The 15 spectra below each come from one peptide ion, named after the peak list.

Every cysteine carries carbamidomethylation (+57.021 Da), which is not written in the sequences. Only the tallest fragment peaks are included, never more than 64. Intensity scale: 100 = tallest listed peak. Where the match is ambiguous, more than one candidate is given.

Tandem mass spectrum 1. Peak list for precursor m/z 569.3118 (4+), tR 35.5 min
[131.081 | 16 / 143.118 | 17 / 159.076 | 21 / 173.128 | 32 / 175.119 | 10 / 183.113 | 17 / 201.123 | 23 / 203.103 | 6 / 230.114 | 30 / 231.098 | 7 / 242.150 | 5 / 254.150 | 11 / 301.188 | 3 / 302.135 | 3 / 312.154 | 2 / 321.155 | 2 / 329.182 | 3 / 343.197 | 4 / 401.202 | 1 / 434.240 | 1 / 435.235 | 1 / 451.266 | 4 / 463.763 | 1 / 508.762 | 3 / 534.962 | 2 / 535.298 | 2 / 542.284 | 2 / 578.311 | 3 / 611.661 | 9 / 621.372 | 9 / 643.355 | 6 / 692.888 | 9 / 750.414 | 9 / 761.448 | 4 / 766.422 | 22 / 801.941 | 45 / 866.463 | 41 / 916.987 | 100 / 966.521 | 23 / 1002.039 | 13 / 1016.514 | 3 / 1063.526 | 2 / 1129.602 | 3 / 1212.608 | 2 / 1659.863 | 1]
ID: LSAAVTEAFVRLHEEGIIYR (prob. 0.99)
Monoisotopic mass: 2273.2168 Da | Backbone bonds with an ion: 15 of 19 | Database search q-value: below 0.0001 | Source protein: Valine--tRNA ligase (VARS1, P26640) | Location: 451-470 | Order not shown by the fragments: L1-S2, H13-E14, G16-I17, I18-Y19
Peak labels:
int(SA-CO)	131.081
int(SA)	159.076
a(2)	173.128
y(1)	175.119
b(2)-H2O	183.113
b(2)	201.123
int(TE-CO)	203.103
int(SAA)	230.114
int(TE)	231.098
int(AAV)	242.150
b(3)-H2O	254.150
int(TEA)	302.135
y(2)-NH3	321.155
int(SAAV)	329.182
b(4)	343.197
int(AVTE)	401.202
y(3)-NH3	434.240
y(3)	451.266
y(8)++	508.762
y(13)+++	534.962
y(13)+++ isotope	535.298
y(15)+++	611.661
y(5)	621.372
y(10)++	643.355
y(11)++	692.888
y(6)	750.414
y(12)++	766.422
y(13)++	801.941
y(14)++	866.463
y(15)++	916.987
y(16)++	966.521
y(17)++	1002.039
y(8)	1016.514
y(9)	1129.602

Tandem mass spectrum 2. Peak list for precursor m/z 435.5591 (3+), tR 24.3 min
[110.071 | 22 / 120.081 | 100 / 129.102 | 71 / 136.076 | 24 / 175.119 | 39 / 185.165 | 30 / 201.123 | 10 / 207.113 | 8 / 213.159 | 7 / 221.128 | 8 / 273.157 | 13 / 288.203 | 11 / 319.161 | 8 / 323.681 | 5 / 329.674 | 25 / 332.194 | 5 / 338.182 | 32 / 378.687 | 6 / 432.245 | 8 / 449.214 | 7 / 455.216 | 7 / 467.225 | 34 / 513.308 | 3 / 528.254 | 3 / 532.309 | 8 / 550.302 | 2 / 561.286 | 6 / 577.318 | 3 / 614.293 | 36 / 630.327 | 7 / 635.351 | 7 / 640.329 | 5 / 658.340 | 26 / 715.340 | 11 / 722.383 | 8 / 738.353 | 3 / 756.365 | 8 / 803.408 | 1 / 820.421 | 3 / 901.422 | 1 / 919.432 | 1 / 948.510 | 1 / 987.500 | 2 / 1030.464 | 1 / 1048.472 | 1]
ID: KKEGFTFEYR (prob. 0.99)
Monoisotopic mass: 1303.6561 Da | Backbone bonds with an ion: 7 of 9 | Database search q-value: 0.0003 | Source protein: CCR4-NOT transcription complex subunit 3 (CNOT3, O75175) | Location: 736-745 | Order not shown by the fragments: G4-F5
Peak labels:
immonium F	120.081
b(2)++	129.102
immonium Y	136.076
y(1)	175.119
y(2)	338.182
y(3)-H2O	449.214
y(3)	467.225
y(4)	614.293
y(5)	715.340
y(7)-H2O	901.422
y(7)	919.432
y(8)-H2O	1030.464
y(8)	1048.472

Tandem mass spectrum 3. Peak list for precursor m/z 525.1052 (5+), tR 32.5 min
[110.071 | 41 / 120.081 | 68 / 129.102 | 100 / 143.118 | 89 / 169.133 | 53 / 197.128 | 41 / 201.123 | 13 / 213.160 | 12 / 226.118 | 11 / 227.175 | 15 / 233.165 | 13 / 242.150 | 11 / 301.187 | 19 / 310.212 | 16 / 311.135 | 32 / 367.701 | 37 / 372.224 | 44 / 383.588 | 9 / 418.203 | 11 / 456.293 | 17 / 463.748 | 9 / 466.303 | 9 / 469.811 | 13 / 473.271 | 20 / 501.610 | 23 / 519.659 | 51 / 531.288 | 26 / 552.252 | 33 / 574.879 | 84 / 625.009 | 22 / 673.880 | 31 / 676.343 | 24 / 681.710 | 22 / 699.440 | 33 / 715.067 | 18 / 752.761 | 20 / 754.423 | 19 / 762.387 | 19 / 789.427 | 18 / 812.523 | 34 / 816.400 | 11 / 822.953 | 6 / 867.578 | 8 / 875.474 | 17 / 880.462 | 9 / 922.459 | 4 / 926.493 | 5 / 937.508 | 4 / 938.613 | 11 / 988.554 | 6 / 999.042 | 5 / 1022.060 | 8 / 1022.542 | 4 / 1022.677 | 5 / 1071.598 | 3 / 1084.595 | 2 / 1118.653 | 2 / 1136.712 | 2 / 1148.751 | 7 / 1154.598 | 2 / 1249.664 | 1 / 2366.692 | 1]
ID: GIPVLVGLLDHPKKEVHLGACGALK (prob. 0.90)
Monoisotopic mass: 2620.4887 Da | Backbone bonds with an ion: 10 of 24 | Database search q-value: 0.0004 | Source protein: Catenin delta-1 (CTNND1, O60716) | Location: 409-433 | Order not shown by the fragments: G1-L5, G7-L8, P12-K14, E15-V16, G19-K25
Peak labels:
immonium H	110.071
y(1)-H2O	129.102
a(2)	143.118
int(LGA)	242.150
int(IPV)	310.212
y(9)++	463.748
int(PVLVG)	466.303
y(17)+++	625.009
y(7)	676.343
y(19)+++	681.710
y(14)++	754.423
y(8)	789.427
y(15)++	822.953
y(16)++	880.462
y(9)	926.493
y(19)++	1022.060
y(20)++	1071.598
y(11)	1154.598

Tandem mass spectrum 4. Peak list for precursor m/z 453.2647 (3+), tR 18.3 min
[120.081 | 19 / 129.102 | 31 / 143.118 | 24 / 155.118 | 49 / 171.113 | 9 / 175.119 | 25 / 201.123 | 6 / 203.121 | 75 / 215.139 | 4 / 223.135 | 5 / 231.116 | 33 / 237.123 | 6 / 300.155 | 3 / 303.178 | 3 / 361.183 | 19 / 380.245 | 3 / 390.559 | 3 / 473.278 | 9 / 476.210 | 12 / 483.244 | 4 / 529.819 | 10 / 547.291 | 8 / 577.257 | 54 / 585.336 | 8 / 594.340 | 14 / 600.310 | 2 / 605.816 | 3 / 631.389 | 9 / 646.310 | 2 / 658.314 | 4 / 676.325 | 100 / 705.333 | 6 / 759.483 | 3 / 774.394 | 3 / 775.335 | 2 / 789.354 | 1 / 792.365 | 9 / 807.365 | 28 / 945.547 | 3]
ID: AVELGEKASGKLR (prob. 0.99)
Monoisotopic mass: 1356.7725 Da | Backbone bonds with an ion: 6 of 12 | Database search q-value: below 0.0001 | Source protein: Ubiquitin carboxyl-terminal hydrolase 7 (USP7, Q93009) | Location: 928-940 | Order not shown by the fragments: A1-V2, G5-E6, A8-L12
Peak labels:
a(2)	143.118
b(2)	171.113
y(1)	175.119
b(3)	300.155
y(7)++	380.245
y(9)++	473.278
y(10)++	529.819
y(11)-H2O++	585.336
y(11)++	594.340
y(6)	631.389
y(7)	759.483
y(9)	945.547

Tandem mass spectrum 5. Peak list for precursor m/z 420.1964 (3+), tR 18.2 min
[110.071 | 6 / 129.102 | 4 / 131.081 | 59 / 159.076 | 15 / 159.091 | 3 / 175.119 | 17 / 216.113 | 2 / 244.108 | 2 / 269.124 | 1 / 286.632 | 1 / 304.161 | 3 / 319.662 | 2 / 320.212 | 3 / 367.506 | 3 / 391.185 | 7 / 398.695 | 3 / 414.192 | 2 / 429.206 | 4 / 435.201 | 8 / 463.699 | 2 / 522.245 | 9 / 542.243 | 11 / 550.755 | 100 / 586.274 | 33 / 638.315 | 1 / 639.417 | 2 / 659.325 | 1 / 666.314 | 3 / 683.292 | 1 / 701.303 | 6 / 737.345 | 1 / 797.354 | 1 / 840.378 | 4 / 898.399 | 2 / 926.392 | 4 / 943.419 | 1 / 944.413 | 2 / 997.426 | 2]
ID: SAGWREHMER (prob. 0.99)
Monoisotopic mass: 1257.5673 Da | Backbone bonds with an ion: 9 of 9 | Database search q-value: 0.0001 | Source protein: GRB10-interacting GYF protein 2 (GIGYF2, Q6Y7W6) | Location: 242-251 | Order not shown by the fragments: none
Peak labels:
immonium H	110.071
a(2)	131.081
b(2)	159.076
immonium W	159.091
y(1)	175.119
int(GW-CO)	216.113
int(GW)	244.108
y(4)++	286.632
y(2)	304.161
y(8)+++	367.506
y(9)+++	391.185
precursor-H2O+++	414.192
y(6)++	429.206
y(3)	435.201
y(7)++	522.245
y(8)-NH3++	542.243
y(8)++	550.755
y(9)++	586.274
y(5)-H2O	683.292
y(5)	701.303
y(6)-NH3	840.378

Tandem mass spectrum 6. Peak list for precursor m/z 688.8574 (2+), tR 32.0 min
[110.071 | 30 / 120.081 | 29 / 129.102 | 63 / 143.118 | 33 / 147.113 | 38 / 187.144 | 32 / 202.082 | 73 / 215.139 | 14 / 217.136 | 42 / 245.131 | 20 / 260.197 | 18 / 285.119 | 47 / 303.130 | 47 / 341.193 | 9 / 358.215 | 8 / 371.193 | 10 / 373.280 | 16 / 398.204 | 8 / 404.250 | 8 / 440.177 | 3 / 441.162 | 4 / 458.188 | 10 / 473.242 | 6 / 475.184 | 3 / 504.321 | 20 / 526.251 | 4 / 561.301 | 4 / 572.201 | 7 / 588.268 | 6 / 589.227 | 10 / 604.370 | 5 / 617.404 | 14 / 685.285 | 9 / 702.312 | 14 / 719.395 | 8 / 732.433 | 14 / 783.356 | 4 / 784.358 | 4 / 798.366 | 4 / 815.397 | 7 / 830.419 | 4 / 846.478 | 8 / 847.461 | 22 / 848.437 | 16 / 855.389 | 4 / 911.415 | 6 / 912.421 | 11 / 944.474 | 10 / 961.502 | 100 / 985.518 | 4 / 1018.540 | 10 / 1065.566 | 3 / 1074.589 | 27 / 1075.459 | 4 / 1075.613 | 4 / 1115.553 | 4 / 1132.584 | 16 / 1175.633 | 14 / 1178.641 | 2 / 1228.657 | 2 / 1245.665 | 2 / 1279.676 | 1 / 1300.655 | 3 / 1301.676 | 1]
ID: MLNGLEDSIGLSK (prob. 0.98)
Monoisotopic mass: 1375.7017 Da | Backbone bonds with an ion: 8 of 12 | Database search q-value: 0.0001 | Source protein: Leucine-rich PPR motif-containing protein, mitochondrial (LRPPRC, P42704) | Location: 1164-1176 | Order not shown by the fragments: G4-L5, S8-I9, G10-S12
Peak labels:
y(1)-H2O	129.102
y(1)	147.113
a(2)	217.136
b(2)	245.131
y(4)	404.250
y(6)	604.370
y(7)	719.395
y(8)-H2O	830.419
y(8)	848.437
y(10)	1018.540
y(11)-NH3	1115.553
y(11)	1132.584
y(12)-NH3	1228.657
y(12)	1245.665

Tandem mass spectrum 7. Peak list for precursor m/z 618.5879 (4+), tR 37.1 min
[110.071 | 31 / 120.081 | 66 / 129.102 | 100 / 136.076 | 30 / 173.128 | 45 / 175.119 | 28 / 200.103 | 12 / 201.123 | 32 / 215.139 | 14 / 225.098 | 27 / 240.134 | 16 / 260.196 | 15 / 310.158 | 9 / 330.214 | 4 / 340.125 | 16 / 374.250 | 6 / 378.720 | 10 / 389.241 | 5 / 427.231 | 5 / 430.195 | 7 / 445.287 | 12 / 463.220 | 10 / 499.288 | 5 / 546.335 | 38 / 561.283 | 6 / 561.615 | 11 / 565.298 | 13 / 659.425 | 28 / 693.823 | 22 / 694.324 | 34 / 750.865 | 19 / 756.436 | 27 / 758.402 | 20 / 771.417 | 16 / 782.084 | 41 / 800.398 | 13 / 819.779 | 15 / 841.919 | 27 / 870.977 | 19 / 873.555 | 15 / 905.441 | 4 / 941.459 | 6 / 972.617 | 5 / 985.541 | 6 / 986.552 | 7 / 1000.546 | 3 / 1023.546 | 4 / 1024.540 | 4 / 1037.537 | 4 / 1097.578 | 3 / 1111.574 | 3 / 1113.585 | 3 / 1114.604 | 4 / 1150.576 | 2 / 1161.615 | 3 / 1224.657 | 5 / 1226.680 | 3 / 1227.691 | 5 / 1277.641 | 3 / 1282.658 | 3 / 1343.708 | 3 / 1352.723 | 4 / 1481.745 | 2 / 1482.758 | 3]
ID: SHDPEEAIRHDVIVTIITAAKR (prob. 0.90)
Monoisotopic mass: 2470.3292 Da | Backbone bonds with an ion: 10 of 21 | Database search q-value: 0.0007 | Source protein: Sister chromatid cohesion protein PDS5 homolog A (PDS5A, Q29RF7) | Location: 369-390 | Order not shown by the fragments: S1-H2, P4-V12, T15-I16, A20-K21
Peak labels:
immonium H	110.071
y(1)	175.119
b(2)	225.098
y(6)++	330.214
b(3)	340.125
y(3)	374.250
y(4)	445.287
y(5)	546.335
y(6)	659.425
b(12)++	693.823
b(12)++ isotope	694.324
b(15)-NH3++	841.919
y(8)	873.555
y(9)	972.617

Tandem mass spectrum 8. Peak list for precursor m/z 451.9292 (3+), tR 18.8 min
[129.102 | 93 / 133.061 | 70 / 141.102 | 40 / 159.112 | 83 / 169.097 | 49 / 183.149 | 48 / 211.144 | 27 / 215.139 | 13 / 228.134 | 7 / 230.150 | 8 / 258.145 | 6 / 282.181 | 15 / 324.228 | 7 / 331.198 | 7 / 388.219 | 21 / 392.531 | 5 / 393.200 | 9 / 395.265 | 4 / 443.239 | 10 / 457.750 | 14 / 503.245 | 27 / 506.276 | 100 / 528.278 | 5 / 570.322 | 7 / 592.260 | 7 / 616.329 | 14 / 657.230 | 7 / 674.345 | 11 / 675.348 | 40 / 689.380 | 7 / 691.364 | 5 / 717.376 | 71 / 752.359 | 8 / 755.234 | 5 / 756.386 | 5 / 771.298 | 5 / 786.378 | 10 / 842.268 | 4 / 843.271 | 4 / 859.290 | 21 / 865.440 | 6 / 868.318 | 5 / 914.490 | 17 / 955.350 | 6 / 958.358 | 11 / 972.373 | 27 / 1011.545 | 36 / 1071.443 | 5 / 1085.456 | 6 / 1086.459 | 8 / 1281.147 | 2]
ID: ITKPPQDQSVIK (prob. 0.90)
Monoisotopic mass: 1352.7664 Da | Backbone bonds with an ion: 4 of 11 | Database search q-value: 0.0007 | Source protein: Protein sidekick-2 (SDK2, Q58EX2) | Location: 498-509 | Order not shown by the fragments: I1-T2, P5-Q6, D7-K12
Peak labels:
y(1)-H2O	129.102
b(2)	215.139
y(8)++	457.750
y(9)++	506.276
y(10)++	570.322
y(6)	689.380
y(8)	914.490
y(9)	1011.545

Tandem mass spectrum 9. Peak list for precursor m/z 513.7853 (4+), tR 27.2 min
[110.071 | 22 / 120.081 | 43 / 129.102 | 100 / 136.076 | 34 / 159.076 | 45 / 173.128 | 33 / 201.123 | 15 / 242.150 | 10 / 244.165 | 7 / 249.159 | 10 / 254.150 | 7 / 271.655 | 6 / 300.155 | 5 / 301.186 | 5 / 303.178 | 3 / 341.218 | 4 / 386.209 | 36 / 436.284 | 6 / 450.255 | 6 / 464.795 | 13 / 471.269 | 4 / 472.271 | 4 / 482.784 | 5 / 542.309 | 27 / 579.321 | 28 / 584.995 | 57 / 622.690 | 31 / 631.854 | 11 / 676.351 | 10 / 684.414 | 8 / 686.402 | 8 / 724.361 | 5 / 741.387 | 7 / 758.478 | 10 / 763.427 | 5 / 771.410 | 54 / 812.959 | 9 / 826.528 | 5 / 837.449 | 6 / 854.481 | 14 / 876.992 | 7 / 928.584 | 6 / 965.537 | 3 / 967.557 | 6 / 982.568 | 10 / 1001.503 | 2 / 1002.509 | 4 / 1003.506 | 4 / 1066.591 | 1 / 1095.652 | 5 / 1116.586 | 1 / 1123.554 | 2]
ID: DAIQVVREELKPDQKQR (prob. 0.90)
Monoisotopic mass: 2051.1124 Da | Backbone bonds with an ion: 7 of 16 | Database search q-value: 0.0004 | Source protein: Signal recognition particle subunit SRP68 (SRP68, Q9UHB9) | Location: 346-362 | Order not shown by the fragments: D1-A2, V6-L10, P12-K15, Q16-R17
Peak labels:
a(2)	159.076
y(4)-NH3++	271.655
b(3)	300.155
y(2)	303.178
int(IQV)	341.218
y(6)++	386.209
y(7)++	450.255
y(13)+++	542.309
y(14)+++	584.995
y(15)+++	622.690
y(12)++	763.427
y(6)	771.410
y(13)++	812.959
y(14)++	876.992

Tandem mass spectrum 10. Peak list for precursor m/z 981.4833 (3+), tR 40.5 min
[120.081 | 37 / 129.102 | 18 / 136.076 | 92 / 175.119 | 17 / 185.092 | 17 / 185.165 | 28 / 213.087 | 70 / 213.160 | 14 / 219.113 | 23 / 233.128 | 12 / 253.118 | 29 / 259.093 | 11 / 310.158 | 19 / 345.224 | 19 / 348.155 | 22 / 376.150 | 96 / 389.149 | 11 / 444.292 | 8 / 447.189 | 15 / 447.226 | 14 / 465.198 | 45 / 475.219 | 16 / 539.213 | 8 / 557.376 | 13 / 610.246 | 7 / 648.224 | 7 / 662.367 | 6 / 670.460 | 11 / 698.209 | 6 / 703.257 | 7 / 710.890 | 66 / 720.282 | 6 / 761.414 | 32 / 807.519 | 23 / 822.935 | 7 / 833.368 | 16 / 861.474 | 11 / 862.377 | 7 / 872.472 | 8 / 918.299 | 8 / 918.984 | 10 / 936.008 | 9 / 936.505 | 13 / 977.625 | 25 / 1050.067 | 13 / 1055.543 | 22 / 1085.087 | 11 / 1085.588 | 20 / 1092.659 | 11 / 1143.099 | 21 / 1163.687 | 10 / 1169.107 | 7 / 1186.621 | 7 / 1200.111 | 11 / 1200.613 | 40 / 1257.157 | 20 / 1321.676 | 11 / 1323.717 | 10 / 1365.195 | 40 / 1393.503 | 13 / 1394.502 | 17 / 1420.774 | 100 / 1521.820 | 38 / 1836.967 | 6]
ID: FAEEENLCIDSITPCADGIHLLVGLR (prob. 0.99)
Monoisotopic mass: 2941.4314 Da | Backbone bonds with an ion: 19 of 25 | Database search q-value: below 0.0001 | Source protein: Dual E2 ubiquitin-conjugating enzyme/E3 ubiquitin-protein ligase BIRC6 (BIRC6, Q9NR09) | Location: 725-750 | Order not shown by the fragments: F1-A2, C8-I9, S11-I12, G18-I19, G24-L25
Peak labels:
immonium F	120.081
y(1)	175.119
int(LV-CO)	185.165
int(LV)	213.160
b(2)	219.113
int(EE)	259.093
y(3)	345.224
b(3)	348.155
int(CID)	389.149
y(4)	444.292
y(5)	557.376
y(12)++	662.367
y(6)	670.460
b(6)-NH3	703.257
y(13)++	710.890
b(6)	720.282
y(14)++	761.414
y(7)	807.519
b(7)	833.368
y(16)++	861.474
y(17)++	918.984
y(9)	977.625
y(19)++	1055.543
y(10)	1092.659
y(11)	1163.687
y(21)++	1169.107
y(12)	1323.717
y(13)	1420.774
y(14)	1521.820
y(17)	1836.967

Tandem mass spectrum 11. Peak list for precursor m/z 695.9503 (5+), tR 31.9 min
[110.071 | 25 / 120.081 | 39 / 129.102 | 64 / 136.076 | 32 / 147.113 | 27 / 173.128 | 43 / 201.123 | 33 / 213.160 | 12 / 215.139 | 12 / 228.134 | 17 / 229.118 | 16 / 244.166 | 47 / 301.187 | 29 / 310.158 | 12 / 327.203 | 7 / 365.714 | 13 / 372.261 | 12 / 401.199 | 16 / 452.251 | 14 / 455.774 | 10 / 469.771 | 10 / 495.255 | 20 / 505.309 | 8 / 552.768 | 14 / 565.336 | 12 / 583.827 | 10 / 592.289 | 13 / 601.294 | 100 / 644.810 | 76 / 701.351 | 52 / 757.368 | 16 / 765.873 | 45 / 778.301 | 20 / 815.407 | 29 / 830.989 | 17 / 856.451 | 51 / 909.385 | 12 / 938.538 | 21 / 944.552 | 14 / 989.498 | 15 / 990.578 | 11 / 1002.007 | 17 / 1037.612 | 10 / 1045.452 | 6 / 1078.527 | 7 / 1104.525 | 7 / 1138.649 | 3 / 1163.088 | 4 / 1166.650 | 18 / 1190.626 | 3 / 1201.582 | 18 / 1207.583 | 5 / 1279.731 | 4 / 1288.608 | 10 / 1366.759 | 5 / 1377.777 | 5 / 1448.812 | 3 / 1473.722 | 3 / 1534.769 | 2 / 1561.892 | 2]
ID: ADGSGYGSTLPPEKLPYLVELSPDGSDSRDKPK (prob. 0.90)
Monoisotopic mass: 3474.7155 Da | Backbone bonds with an ion: 13 of 32 | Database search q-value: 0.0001 | Order not shown by the fragments: A1-L10, P11-L15, P16-L18, G25-D27, S28-D30
Peak labels:
y(1)-H2O	129.102
immonium Y	136.076
y(1)	147.113
int(LS-CO)	173.128
int(LS)	201.123
int(LV)	213.160
int(TL)	215.139
int(VE)	229.118
y(2)	244.166
y(6)++	365.714
y(3)	372.261
y(11)+++	401.199
int(PPEK)	452.251
y(9)++	495.255
y(10)++	552.768
int(PPEKL)	565.336
y(11)-H2O++	592.289
y(11)++	601.294
y(12)++	644.810
y(13)++	701.351
y(14)-NH3++	757.368
y(14)++	765.873
b(9)-H2O	778.301
y(15)++	815.407
y(23)+++	856.451
y(9)	989.498
y(18)++	1002.007
y(10)	1104.525
y(11)	1201.582
y(12)	1288.608
b(15)	1473.722

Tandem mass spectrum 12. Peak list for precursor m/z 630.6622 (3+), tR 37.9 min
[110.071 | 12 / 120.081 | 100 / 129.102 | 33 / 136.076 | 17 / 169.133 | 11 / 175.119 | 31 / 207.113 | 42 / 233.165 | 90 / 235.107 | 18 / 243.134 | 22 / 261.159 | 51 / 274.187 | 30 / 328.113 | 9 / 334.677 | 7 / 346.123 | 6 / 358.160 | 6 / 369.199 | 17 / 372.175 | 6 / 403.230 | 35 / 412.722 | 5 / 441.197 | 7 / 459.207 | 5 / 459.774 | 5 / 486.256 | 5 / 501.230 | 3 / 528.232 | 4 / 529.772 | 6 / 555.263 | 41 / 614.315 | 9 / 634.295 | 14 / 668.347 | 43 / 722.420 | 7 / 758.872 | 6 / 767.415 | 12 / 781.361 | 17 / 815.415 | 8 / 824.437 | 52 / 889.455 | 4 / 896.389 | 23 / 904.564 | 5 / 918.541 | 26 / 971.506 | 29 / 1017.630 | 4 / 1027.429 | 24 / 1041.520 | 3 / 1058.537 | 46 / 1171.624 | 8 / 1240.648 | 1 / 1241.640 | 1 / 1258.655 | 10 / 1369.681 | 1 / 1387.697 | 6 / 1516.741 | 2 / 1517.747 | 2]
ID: IFLEESLSFGVLGEHGR (prob. 0.99)
Monoisotopic mass: 1888.9683 Da | Backbone bonds with an ion: 13 of 16 | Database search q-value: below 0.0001 | Source protein: Serine palmitoyltransferase 1 (SPTLC1, O15269) | Location: 271-287 | Order not shown by the fragments: I1-F2, G13-E14, H15-G16
Peak labels:
immonium H	110.071
immonium F	120.081
y(1)	175.119
int(SF-CO)	207.113
a(2)	233.165
int(SF)	235.107
int(LE)	243.134
b(2)	261.159
int(EES-H2O)	328.113
y(6)++	334.677
int(EES)	346.123
y(3)	369.199
int(LEE)	372.175
y(8)++	412.722
int(LEES)	459.207
y(9)++	486.256
y(10)++	529.772
y(5)	555.263
b(5)-H2O	614.315
y(6)	668.347
y(14)++	758.872
y(7)	767.415
y(15)++	815.415
y(8)	824.437
y(9)	971.506
y(10)-NH3	1041.520
y(10)	1058.537
y(11)	1171.624
y(12)-H2O	1240.648
y(12)	1258.655
y(13)-H2O	1369.681
y(13)	1387.697
y(14)	1516.741
y(14) isotope	1517.747

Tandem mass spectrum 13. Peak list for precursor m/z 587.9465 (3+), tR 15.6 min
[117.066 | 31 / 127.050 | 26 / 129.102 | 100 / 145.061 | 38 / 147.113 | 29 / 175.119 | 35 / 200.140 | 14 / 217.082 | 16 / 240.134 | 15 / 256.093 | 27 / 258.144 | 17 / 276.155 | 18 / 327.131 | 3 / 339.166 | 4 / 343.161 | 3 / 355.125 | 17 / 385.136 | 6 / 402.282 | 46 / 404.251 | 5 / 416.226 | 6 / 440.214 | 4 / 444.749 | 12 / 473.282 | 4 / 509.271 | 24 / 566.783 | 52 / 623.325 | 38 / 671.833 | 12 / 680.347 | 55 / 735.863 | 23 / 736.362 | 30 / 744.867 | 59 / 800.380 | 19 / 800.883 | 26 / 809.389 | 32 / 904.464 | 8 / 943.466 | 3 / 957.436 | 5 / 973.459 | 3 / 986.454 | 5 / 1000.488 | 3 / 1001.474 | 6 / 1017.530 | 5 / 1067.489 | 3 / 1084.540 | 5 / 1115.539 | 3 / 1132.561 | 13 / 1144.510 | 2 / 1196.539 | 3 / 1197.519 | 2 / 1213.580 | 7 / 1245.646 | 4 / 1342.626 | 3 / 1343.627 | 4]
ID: GSEENLDEAREQKEK (prob. 0.99)
Monoisotopic mass: 1760.8177 Da | Backbone bonds with an ion: 10 of 14 | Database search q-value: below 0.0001 | Source protein: Alpha-adducin (ADD1, P35611) | Location: 585-599 | Order not shown by the fragments: G1-S2, A9-Q12
Peak labels:
a(2)	117.066
b(2)-H2O	127.050
y(1)-H2O	129.102
b(2)	145.061
y(1)	147.113
int(SE)	217.082
b(3)-H2O	256.093
y(2)-H2O	258.144
y(2)	276.155
int(NLD)	343.161
b(4)-H2O	385.136
y(3)	404.251
y(7)++	444.749
y(8)++	509.271
y(9)++	566.783
y(10)++	623.325
y(11)-NH3++	671.833
y(11)++	680.347
y(12)-H2O++	735.863
y(12)-NH3++	736.362
y(12)++	744.867
y(13)-H2O++	800.380
y(13)-NH3++	800.883
y(13)++	809.389
y(8)	1017.530
y(9)-NH3	1115.539
y(9)	1132.561
y(10)	1245.646

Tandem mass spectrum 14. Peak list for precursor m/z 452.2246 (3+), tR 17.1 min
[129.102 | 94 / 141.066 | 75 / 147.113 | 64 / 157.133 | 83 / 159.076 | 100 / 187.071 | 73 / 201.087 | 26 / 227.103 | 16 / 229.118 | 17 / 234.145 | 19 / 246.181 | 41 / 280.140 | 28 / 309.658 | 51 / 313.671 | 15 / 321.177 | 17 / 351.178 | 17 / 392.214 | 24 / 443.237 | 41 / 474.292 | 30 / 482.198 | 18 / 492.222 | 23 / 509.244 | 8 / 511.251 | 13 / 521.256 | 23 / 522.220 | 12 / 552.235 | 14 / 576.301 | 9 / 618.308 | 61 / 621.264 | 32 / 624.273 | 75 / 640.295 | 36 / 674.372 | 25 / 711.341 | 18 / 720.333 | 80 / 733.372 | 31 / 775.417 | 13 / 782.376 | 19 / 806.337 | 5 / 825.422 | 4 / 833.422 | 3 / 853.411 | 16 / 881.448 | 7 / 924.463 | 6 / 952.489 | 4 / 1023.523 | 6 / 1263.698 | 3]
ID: AAHASADLPEASSK (prob. 0.99)
Monoisotopic mass: 1353.6525 Da | Backbone bonds with an ion: 10 of 13 | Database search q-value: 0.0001 | Source protein: Protein PRRC2B (PRRC2B, Q5JSZ5) | Location: 1496-1509 | Order not shown by the fragments: A1-H3, S5-A6
Peak labels:
y(1)-H2O	129.102
y(1)	147.113
y(2)	234.145
b(3)	280.140
y(6)++	309.658
y(3)	321.177
b(4)	351.178
y(4)	392.214
b(6)	509.244
y(5)	521.256
y(6)	618.308
b(7)	624.273

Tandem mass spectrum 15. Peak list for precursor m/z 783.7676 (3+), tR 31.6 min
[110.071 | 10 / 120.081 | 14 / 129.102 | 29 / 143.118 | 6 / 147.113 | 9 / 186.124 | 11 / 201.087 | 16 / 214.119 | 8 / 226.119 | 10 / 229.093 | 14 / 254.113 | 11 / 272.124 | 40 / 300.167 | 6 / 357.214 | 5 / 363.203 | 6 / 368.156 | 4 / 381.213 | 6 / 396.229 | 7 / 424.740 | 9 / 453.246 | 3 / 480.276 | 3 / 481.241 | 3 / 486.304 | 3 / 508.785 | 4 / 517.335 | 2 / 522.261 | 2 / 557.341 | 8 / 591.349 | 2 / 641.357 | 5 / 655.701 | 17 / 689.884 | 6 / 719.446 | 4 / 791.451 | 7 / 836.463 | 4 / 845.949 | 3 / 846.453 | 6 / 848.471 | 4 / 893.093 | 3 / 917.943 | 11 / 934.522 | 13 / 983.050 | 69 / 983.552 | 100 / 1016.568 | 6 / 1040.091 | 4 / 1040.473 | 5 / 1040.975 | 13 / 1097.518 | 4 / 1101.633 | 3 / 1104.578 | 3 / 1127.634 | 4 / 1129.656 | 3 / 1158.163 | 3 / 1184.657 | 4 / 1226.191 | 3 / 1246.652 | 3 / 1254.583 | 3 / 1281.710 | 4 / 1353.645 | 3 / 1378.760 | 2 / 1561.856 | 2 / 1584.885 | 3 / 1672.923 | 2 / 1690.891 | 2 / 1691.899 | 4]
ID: EAALPPVSPLKAALSEEELEKK (prob. 0.90)
Monoisotopic mass: 2348.2839 Da | Backbone bonds with an ion: 10 of 21 | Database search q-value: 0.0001 | Source protein: Eukaryotic translation initiation factor 4 gamma 1 (EIF4G1, Q04637) | Location: 1224-1245 | Order not shown by the fragments: E1-A2, P6-V7, P9-K11, L14-E18, L19-K21
Peak labels:
y(1)-H2O	129.102
y(1)	147.113
b(2)	201.087
b(3)-H2O	254.113
b(3)	272.124
int(PPVS)	381.213
y(4)	517.335
int(PPVSPL)	591.349
y(15)++	836.463
y(17)++	934.522
y(18)++	983.050
y(18)++ isotope	983.552
y(21)-H2O++	1101.633
y(9)	1104.578
y(11)	1246.652
y(14)	1584.885

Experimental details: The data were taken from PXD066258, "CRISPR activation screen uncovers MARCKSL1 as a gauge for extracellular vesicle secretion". Material from Homo sapiens was analysed. The study asks how cells balance plasma membrane budding and late endosome fusion in extracellular vesicle release, following up a CRISPRa screen that identified MARCKSL1 as a regulator of CD63 surface display. These runs are gel bands from TurboID proximity biotinylation pull-downs used to find MARCKSL1 interaction partners in human cells. TurboID streptavidin pull-down gel bands; reduction, alkylation, in-gel trypsin digestion. For digestion, trypsin was used. Tandem mass spectra were obtained by HCD.